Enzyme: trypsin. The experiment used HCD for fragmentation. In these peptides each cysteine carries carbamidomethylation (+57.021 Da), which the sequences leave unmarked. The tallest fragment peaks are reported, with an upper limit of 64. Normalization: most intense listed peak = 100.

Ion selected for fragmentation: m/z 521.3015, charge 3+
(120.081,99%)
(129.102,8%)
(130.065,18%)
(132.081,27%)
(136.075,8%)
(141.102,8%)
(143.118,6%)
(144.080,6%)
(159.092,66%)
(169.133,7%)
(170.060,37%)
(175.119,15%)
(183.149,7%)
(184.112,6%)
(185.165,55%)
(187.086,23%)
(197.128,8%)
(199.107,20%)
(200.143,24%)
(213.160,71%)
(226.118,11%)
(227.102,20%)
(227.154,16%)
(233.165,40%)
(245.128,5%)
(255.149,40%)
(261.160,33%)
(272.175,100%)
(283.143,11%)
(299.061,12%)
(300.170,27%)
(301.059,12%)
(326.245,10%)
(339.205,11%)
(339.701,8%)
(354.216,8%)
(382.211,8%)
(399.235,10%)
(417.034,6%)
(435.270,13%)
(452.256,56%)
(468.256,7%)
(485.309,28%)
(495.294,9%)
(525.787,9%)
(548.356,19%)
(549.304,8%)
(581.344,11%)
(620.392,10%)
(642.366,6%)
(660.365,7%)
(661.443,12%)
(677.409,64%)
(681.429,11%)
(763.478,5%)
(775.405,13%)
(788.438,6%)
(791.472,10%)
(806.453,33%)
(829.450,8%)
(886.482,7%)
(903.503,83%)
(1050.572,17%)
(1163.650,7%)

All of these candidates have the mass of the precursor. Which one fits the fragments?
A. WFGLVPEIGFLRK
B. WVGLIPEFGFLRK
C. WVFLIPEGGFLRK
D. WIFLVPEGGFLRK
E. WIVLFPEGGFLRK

Option E.

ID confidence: secure
Fragment matches:
mz,ion
120.081,imm. F
129.102,y1-H2O
159.092,imm. W
185.165,internal-IV-CO
199.107,internal-PE-CO
213.160,internal-IV
227.102,internal-PE
233.165,internal-LF-CO
245.128,internal-FP
261.160,internal-LF
272.175,a2
300.170,b2
326.245,internal-IVL
339.205,y6++
399.235,b3
452.256,y8++
525.787,y9++
620.392,y5
677.409,y6
788.438,y7-H2O
806.453,y7
886.482,y8-NH3
903.503,y8
1050.572,y9
1163.650,y10